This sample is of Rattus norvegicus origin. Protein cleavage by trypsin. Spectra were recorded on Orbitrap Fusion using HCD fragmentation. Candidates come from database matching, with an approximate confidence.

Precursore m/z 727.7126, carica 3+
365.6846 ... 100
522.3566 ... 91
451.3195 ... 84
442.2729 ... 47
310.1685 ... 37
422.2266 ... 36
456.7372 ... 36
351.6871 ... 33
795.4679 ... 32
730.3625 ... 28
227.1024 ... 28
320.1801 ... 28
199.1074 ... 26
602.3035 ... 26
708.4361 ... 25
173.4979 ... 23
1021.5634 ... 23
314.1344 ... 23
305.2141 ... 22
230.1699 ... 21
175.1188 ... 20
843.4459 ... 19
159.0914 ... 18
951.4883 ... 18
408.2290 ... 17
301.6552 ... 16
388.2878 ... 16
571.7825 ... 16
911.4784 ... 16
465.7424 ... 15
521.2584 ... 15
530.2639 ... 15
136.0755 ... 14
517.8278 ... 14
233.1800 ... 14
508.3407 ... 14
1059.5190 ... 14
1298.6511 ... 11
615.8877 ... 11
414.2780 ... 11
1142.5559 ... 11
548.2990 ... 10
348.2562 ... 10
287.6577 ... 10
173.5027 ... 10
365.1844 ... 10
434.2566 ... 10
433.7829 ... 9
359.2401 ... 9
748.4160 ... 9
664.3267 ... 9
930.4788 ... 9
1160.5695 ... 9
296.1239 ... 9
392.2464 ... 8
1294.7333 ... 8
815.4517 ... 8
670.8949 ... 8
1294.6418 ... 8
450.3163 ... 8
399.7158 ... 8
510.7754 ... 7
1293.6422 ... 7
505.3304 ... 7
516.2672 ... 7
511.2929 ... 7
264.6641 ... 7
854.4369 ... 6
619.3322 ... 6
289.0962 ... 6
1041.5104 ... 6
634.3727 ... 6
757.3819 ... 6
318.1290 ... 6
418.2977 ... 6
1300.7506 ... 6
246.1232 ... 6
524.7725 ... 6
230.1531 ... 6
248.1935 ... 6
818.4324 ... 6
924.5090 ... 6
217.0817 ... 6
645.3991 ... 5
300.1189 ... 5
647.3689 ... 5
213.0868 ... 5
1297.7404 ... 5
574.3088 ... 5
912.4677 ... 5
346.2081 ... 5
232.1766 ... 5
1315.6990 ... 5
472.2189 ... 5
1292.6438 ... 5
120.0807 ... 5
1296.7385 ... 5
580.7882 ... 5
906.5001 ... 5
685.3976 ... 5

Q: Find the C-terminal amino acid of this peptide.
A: Residue: lysine (K).

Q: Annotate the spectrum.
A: 451.3195 -> y1, 522.3566 -> y2, 708.4361 -> y3, 795.4679 -> y4, 924.5090 -> y5, 1021.5634 -> y6, 442.2729 -> b1, 602.3035 -> b2, 301.6552 -> b2(2+), 730.3625 -> b3, 365.6846 -> b3(2+), 843.4459 -> b4, 422.2266 -> b4(2+), 930.4788 -> b5, 465.7424 -> b5(2+), 1059.5190 -> b6, 530.2639 -> b6(2+), 1160.5695 -> b7, 580.7882 -> b7(2+), 505.3304 -> y2-NH3, 346.2081 -> y3-NH3(2+), 906.5001 -> y5-H2O, 912.4677 -> b5-H2O, 456.7372 -> b5-H2O(2+), 1041.5104 -> b6-H2O, 521.2584 -> b6-H2O(2+), 1142.5559 -> b7-H2O, 571.7825 -> b7-H2O(2+), 414.2780 -> a1, 574.3088 -> a2, 815.4517 -> a4, 199.1074 -> internal TP, 217.0817 -> internal SE, 227.1024 -> internal PE, 289.0962 -> internal C(cam)Q, 296.1239 -> internal PES-H2O, 300.1189 -> internal SET-H2O, 314.1344 -> internal PES, 318.1290 -> internal SET, 159.0914 -> W immonium, 305.2141 -> cleaved tag

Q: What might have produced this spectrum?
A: {"(tmtpro)-HC(cam)QLSETPESWAK(tmtpro)": "firm"}
Likely co-fragmented peptide: (tmtpro)-SLENYHFVDEHGK(tmtpro) [z=3] - 508.3407 -> y2, 634.3727 -> b3, 645.3991 -> y3, 748.4160 -> b4, 911.4784 -> b5